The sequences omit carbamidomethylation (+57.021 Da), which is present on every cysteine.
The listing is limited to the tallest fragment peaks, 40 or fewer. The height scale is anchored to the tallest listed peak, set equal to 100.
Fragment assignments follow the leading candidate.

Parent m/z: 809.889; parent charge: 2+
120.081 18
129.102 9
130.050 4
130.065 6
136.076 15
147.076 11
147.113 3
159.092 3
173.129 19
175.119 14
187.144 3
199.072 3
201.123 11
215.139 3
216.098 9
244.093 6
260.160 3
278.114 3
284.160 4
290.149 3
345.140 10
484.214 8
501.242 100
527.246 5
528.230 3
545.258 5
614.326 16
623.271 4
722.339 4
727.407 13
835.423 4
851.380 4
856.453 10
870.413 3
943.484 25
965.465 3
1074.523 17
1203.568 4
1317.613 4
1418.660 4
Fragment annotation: 175.119 [y1]; 290.149 [y2]; 501.242 [y4]; 614.326 [y5]; 727.407 [y6]; 856.453 [y7]; 943.484 [y8]; 1074.523 [y9]; 1203.568 [y10]; 1317.613 [y11]; 1418.660 [y12]; 201.123 [b2]; 545.258 [b5]; 484.214 [y4-NH3]; 284.160 [b3-H2O]; 527.246 [b5-H2O]; 528.230 [b5-NH3]; 173.129 [a2]; 187.144 [int(IT-CO)]; 215.139 [int(IT)]; 216.098 [int(TN)]; 244.093 [int(NE)]; 345.140 [int(TNE)]
Candidates:
* SITNEMSELIPNDR: 99%
Mods: none
Formula: C66H111N19O26S
Intensity explained: 75%
Bonds covered: 11 of 13
Protein match: Crystallin, lambda 1 (cryl1, A0A8C4EZ84)
Measured neutral mass: 1617.763 Da
Residues the ladder does not order: S1-I2, P11-N12

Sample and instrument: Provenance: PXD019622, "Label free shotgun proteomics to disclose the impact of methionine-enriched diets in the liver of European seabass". Sample organism: Dicentrarchus labrax. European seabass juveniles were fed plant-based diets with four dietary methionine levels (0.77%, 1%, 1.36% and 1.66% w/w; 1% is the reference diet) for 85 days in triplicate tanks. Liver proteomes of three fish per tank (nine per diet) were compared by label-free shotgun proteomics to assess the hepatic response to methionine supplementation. Sample conditions: material: liver; time: 85 days of feeding. The proteins were cleaved with trypsin. MS/MS acquired on Q Exactive.